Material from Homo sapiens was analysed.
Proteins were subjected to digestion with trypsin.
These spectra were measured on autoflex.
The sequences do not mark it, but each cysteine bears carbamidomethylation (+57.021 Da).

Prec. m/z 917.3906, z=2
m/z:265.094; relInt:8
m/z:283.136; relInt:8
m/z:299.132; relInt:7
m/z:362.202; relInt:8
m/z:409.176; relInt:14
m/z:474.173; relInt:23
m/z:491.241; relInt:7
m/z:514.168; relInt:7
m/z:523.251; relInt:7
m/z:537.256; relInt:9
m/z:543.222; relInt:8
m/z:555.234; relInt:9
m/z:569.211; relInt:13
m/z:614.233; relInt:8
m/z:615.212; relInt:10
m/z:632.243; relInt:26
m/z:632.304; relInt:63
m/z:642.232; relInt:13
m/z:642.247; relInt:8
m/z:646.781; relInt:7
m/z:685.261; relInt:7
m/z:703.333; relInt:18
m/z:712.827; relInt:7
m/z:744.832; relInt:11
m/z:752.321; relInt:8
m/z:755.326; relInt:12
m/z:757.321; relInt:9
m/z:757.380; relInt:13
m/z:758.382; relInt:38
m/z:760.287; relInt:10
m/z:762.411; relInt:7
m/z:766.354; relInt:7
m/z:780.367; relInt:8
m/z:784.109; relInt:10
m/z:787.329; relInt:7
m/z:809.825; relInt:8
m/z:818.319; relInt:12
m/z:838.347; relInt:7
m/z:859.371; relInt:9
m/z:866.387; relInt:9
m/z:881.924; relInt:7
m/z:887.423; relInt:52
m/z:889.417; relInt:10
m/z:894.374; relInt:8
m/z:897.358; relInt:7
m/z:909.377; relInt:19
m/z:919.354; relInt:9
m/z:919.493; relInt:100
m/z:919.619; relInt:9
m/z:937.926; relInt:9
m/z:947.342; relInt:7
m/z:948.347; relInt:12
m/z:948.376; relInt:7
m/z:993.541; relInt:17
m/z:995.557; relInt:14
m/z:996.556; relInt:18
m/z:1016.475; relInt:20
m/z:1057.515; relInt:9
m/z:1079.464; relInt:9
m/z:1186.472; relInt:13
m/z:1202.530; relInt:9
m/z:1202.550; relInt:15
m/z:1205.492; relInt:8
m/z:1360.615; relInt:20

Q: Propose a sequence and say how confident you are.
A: CNAQGTWEPSAPVCEK
Probability: 99%

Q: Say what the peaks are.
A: b4 474.173; b5-NH3 514.168; b6-H2O 614.233; b6-NH3 615.212; b6 632.243; y5 632.304; y6 703.333; y13^2 744.832; y14^2 780.367; b7 818.319; y8 887.423; y9 1016.475; y10 1202.550; y12 1360.615

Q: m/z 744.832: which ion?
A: m/z 744.832 corresponds to y13^2, i.e. the last 13 residues (QGTWEPSAPVCEK), charge 2+.